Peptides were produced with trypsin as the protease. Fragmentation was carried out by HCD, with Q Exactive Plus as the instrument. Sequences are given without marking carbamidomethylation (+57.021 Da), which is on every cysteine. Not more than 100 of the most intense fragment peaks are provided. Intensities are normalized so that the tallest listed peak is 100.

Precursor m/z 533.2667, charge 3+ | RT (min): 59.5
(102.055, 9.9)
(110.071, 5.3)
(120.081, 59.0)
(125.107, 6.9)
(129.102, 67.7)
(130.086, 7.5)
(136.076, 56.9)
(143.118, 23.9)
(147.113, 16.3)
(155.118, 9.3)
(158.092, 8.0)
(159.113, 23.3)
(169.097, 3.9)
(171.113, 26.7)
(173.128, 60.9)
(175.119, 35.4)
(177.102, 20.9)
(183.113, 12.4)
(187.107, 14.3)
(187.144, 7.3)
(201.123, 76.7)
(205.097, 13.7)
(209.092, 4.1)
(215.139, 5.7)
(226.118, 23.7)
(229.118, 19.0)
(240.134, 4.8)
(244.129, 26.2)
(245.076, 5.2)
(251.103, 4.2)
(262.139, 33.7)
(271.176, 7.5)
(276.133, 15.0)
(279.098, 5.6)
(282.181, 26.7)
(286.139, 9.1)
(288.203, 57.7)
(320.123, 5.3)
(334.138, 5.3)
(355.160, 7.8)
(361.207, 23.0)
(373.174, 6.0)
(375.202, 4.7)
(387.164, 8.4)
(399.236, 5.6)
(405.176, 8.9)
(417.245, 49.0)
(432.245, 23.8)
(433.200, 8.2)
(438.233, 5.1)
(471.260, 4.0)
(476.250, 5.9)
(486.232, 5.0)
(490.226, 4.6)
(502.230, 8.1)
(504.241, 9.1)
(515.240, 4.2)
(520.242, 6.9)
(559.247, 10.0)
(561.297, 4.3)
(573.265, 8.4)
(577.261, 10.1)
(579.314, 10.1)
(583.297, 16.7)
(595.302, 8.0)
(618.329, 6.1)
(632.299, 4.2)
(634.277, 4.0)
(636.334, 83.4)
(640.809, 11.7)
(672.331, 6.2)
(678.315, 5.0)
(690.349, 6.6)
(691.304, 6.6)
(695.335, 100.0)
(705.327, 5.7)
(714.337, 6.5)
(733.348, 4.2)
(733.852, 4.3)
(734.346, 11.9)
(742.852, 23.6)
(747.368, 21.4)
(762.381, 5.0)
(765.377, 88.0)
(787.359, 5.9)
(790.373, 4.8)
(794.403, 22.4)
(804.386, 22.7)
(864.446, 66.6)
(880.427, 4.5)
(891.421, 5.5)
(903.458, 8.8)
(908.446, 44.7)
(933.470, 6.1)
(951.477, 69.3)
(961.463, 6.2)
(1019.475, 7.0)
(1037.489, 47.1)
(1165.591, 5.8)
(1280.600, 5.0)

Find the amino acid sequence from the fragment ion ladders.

In neutral form, the 3+ precursor at m/z 533.2667 has a mass of 1596.778 Da.

Here is the y series, read from the C-terminus and starting from water plus a proton (19.018):
y1 175.119: +156.101 = R
y2 288.203: +113.084 = L/I
y3 417.245: +129.042 = E
y5 695.335: +278.090 = tentatively D + Y, or F + M, or M + M(+15.99), order unknown
y6 794.403: +99.068 = V
y7 908.446: +114.043 = N
y8 1037.489: +129.043 = E
y9 1165.591: +128.102 = K
y10 1280.600: +115.009 = D
Last y ion to whole peptide (MH+): 317.19 = a gap of unknown composition

The b series goes from the N-terminus, and its starting value is a proton (1.007):
b2 171.113: +170.106 = tentatively A + V, or G + L/I, order unknown
b ion 561.297: +390.184 = a gap of unknown composition
b ion 690.349: +129.052 = E
b ion 804.386: +114.037 = N
b ion 903.458: +99.072 = V

The complement of y 1280.600 lies 147.08 from b 171.113: F

Partial sequence: (170.106 Da)FDKENV(278.090 Da)ELR. L stands for leucine or isoleucine, which have the same mass.

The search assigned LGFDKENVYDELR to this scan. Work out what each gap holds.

The gap of 170.106 is LG, calculated 170.106.
The gap of 278.090 is YD, calculated 278.090.
Whole peptide: calculated 1596.778 Da, measured 1596.778.

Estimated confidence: 0.99
Annotated peaks: {"y5": 695.335, "Imm-F": 120.081, "y2": 288.203, "Imm-Y": 136.076, "y3": 417.245, "y8": 1037.489, "y7": 908.446, "y1": 175.119, "b2": 171.113, "a2": 143.118, "y12^2+": 742.852, "b7": 804.386, "y6": 794.403, "y9^2+": 583.297, "y12-NH3^2+": 734.346, "y10^2+": 640.809, "Imm-E": 102.055, "b8": 903.458, "y1-NH3": 158.092, "internal DKE-H2O": 355.160, "y2-NH3": 271.176, "y8-H2O": 1019.475, "internal FDKE": 520.242, "b6": 690.349, "y11^2+": 714.337, "b6-H2O": 672.331, "internal DKE": 373.174, "b7-NH3": 787.359, "y9": 1165.591, "y3-H2O": 399.236, "y7-NH3": 891.421, "internal GFD": 320.123, "y10": 1280.600, "y5-NH3": 678.315, "b5": 561.297, "y12-H2O^2+": 733.852, "y10-NH3^2+": 632.299, "y4-NH3": 515.240}